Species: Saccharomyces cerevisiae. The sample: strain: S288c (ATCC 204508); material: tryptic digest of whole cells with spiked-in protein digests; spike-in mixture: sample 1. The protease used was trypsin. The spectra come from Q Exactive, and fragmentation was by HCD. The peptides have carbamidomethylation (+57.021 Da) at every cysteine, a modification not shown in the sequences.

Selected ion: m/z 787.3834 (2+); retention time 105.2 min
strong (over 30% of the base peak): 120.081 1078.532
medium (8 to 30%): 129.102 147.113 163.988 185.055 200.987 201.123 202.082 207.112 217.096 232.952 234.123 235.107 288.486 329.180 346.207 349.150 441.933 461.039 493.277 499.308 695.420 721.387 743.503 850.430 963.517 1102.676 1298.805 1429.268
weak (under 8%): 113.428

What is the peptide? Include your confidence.
FSNFDIEDLFQAK
Conf.: 0.90

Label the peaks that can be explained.
ion	m/z
immonium F	120.081
y1-H2O	129.102
y1	147.113
y2-NH3	201.123
SN internal	202.082
a2	207.112
b2-H2O	217.096
b2	235.107
y3-NH3	329.180
y3	346.207
b3	349.150
y4	493.277
y6	721.387
y7	850.430
y8	963.517
y9	1078.532

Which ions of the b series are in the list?
b2 and b3.